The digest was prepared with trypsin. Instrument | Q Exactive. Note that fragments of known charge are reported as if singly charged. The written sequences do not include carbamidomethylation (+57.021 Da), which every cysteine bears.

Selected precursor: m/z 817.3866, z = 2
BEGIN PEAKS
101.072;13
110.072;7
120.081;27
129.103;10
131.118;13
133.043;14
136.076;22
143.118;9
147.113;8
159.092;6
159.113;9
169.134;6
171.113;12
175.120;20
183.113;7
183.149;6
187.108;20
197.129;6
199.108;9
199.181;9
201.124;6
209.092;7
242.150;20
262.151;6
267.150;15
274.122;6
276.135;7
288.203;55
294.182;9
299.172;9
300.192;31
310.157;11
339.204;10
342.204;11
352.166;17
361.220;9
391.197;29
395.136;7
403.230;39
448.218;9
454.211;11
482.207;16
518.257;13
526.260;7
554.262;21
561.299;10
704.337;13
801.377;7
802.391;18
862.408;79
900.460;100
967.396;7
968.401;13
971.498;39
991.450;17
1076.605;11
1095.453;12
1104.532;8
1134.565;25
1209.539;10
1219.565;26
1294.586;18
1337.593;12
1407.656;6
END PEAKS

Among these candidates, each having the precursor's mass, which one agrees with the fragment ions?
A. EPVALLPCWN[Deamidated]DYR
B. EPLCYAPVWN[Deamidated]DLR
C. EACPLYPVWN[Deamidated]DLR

B: EPLCYAPVWN[Deamidated]DLR. b and y ions matched to peaks: 3 for A, 10 for B and 6 for C.

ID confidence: 0.99
Peaks accounted for:
  900.460 y(7)
  288.203 y(2)
  971.498 y(8)
  403.230 y(3)
  1134.565 y(9)
  136.076 Imm-Y
  175.120 y(1)
  1294.586 y(10)
  482.207 b(4)-18
  133.043 Imm-C(cam)
  518.257 y(4)
  704.337 y(5)
  199.108 a(2)
  395.136 int(CYA)
  209.092 b(2)-18
  159.092 Imm-W
  1407.656 y(11)